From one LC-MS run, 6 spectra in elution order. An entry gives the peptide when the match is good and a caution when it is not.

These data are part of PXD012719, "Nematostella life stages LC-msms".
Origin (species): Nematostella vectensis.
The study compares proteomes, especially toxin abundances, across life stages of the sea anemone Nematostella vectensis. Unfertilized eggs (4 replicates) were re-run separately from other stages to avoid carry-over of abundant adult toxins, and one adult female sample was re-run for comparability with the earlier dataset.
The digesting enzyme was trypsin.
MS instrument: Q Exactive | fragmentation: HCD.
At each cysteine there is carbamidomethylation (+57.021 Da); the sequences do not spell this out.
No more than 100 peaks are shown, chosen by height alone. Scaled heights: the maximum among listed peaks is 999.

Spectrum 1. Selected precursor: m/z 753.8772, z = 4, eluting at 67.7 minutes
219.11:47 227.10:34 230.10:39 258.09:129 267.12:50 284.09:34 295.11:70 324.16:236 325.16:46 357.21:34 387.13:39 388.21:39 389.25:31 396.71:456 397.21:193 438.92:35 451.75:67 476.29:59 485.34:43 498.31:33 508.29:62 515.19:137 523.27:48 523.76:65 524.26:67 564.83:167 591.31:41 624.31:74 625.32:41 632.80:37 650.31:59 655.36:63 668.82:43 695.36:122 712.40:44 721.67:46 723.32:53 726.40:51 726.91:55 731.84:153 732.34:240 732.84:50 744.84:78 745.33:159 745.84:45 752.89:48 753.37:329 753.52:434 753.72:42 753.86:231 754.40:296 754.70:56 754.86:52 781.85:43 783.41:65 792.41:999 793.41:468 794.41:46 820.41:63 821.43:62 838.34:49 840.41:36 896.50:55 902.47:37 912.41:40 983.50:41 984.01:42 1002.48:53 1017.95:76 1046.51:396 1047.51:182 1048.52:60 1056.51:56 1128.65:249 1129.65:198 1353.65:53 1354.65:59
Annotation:
int PPE	324.16
int PPE 13C	325.16
b3	357.21
int EPC	387.13
b8++	451.75
y4	476.29
b9++	508.29
int PCEQ	515.19
y9++	523.76
y9++ 13C	524.26
b10++	564.83
y5	591.31
y12-H2O++	723.32
b13++	726.40
b13++ 13C	726.91
y12++	732.34
y12++ 13C	732.84
y7	820.41
b8	902.47
b17++	983.50
b17++ 13C	984.01
y9	1046.51
y9 13C	1047.51
y9 13C2	1048.52
b10	1128.65
b10 13C	1129.65
Best candidate: KVEHHASIILPPEPCEQPETQDLTSR at M+1 (prob. 90%)
Elemental formula: C129H207N37O44S; Theoretical neutral mass: 3010.4818 Da; Taxon: Nematostella vectensis

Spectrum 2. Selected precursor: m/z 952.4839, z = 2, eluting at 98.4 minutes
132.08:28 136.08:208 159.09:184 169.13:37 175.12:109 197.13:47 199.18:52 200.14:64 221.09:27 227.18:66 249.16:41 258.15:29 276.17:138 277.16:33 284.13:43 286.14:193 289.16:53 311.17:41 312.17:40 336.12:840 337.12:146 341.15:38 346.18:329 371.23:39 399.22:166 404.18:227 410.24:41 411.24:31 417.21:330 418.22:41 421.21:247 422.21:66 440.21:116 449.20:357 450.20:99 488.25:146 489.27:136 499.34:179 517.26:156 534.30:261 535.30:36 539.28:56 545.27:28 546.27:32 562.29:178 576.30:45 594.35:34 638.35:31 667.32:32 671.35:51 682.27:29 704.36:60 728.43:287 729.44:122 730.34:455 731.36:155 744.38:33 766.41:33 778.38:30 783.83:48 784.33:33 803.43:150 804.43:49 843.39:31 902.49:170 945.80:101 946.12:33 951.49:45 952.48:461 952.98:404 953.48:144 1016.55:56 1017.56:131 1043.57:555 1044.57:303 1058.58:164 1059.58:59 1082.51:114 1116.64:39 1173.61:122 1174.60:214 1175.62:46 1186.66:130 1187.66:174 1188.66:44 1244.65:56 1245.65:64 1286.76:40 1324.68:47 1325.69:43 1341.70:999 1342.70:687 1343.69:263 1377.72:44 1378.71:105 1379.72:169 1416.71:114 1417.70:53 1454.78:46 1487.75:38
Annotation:
y1	175.12
int PTS	286.14
b2	289.16
b3	346.18
b4	417.21
b4 13C	418.22
b5	488.25
y4	499.34
b6	545.27
y14++	744.38
b9-H2O	843.39
prec++	952.48
prec++ 13C	952.98
prec++ 13C2	953.48
y9	1043.57
y9 13C	1044.57
y10	1174.60
y10 13C	1175.62
y11	1245.65
y13	1416.71
y13 13C	1417.70
y14	1487.75
Best candidate: (fo)-FLGAAGNAMPTSCVPVKR (prob. 90%)
Elemental formula: C82H134N24O24S2; Theoretical neutral mass: 1902.9444 Da

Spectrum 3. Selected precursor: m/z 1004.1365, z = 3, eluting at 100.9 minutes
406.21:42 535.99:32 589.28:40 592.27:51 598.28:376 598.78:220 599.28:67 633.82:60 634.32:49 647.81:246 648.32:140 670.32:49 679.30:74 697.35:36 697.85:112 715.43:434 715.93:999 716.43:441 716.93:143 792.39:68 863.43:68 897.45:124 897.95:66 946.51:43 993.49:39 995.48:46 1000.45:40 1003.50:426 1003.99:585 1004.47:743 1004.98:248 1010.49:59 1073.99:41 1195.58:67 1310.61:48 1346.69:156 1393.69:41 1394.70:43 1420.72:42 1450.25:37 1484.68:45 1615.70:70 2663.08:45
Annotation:
b11-H2O++	589.28
y5	592.27
b11++	598.28
b11++ 13C	598.78
b11++ 13C2	599.28
b12++	647.81
b12++ 13C	648.32
y6	679.30
b13++	697.35
b13++ 13C	697.85
y7	792.39
y8	863.43
b9	993.49
y9	1010.49
y11	1195.58
y12	1310.61
b13	1393.69
y14	1484.68
y15	1615.70
Best candidate: SLTGHNHFVSDVVMSSDGQFALSGSWDK at M+2 (prob. 90%)
Elemental formula: C131H194N36O44S; Theoretical neutral mass: 3007.3770 Da; Taxon: Nematostella vectensis

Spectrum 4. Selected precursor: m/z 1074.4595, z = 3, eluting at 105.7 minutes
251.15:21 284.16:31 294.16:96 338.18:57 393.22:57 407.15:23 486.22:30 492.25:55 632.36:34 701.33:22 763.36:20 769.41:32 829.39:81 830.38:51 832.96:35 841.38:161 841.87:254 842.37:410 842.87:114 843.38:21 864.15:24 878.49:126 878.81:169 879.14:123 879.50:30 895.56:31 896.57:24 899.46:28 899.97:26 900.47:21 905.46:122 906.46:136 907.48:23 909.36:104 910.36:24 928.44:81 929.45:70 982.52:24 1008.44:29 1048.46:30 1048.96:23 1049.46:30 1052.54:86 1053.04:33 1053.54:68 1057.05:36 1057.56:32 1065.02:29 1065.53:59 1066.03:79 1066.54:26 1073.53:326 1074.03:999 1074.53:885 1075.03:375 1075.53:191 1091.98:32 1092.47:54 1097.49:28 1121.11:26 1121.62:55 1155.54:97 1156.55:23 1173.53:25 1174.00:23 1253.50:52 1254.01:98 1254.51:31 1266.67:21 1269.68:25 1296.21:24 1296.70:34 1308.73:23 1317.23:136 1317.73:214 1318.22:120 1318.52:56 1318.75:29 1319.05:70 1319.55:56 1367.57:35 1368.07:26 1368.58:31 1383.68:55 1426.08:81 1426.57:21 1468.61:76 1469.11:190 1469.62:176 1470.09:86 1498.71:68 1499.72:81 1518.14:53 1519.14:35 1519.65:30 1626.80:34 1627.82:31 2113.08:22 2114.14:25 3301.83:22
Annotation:
b3	284.16
b5	486.22
y7	909.36
y7 13C	910.36
y8	1008.44
y16++	1048.46
y16++ 13C	1048.96
y16++ 13C2	1049.46
y17++	1091.98
y18++	1173.53
y21++	1367.57
y21++ 13C	1368.07
y21++ 13C2	1368.58
y23++	1468.61
y23++ 13C	1469.11
y24++	1518.14
Best candidate: SPVSDVECYSPERDEWQFVSQMNNCR at M+2 (prob. 90%)
Elemental formula: C134H199N39O48S3; Theoretical neutral mass: 3218.3492 Da; Taxon: Nematostella vectensis

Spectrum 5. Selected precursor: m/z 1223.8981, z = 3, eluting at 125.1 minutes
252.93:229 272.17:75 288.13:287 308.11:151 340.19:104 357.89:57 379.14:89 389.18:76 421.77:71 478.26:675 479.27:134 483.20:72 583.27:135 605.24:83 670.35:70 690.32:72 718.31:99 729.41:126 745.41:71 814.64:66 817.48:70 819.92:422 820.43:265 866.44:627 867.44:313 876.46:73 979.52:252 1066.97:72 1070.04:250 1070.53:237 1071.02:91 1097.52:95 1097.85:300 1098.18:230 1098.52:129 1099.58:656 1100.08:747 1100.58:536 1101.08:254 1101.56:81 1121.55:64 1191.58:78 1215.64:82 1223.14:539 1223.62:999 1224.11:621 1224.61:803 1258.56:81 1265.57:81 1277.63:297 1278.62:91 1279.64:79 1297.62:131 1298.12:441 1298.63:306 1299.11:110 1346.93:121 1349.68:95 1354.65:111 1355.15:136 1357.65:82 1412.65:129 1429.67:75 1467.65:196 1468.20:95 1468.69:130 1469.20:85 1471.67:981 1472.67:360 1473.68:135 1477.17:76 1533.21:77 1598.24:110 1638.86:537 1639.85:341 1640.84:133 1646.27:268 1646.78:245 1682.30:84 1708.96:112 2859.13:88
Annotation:
b2	308.11
int PEI	340.19
b3	379.14
y4	478.26
y4 13C	479.27
int PEIQD	583.27
b5	605.24
a6	690.32
b6	718.31
y14++	819.92
y14++ 13C	820.43
y7	866.44
y7 13C	867.44
y8	979.52
y19++	1070.04
y19++ 13C	1070.53
y21++	1191.58
y23++	1297.62
y25++	1412.65
y26-H2O++	1467.65
y27++	1533.21
y14	1638.86
y29++	1646.27
y29++ 13C	1646.78
Best candidate: FCAPEIQDN(deam)PDGWGPCSVPTAFKDIPYQPFSK (prob. 65%) / FCAPEIQ(deam)DNPDGWGPCSVPTAFKDIPYQPFSK (prob. 10%) / other (prob. 25%)

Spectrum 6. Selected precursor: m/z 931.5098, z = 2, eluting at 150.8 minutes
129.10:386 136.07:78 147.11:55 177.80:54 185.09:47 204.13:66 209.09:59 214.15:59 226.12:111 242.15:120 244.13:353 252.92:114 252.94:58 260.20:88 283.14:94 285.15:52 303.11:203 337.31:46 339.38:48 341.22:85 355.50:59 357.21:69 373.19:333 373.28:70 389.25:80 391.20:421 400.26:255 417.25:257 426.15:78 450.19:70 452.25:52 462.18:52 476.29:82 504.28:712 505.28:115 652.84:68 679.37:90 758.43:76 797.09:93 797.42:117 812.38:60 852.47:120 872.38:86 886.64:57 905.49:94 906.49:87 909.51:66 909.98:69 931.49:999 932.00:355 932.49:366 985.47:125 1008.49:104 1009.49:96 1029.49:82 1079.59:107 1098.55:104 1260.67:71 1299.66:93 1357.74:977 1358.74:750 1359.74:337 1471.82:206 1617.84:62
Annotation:
y1-H2O	129.10
y1	147.11
int QL-CO	214.15
b2-H2O	226.12
int QL	242.15
b2	244.13
y2	260.20
b3-H2O	373.19
y3	373.28
int KFL	389.25
b3	391.20
a4	476.29
b4	504.28
b4 13C	505.28
y12++	679.37
b9-H2O	985.47
b10-H2O	1098.55
y11	1260.67
y12	1357.74
y12 13C	1358.74
y12 13C2	1359.74
Best candidate: DKFLPDASEIMQLLLK at M+1 (prob. 90%)
Elemental formula: C85H141N19O25S; Theoretical neutral mass: 1860.0067 Da; Taxon: Nematostella vectensis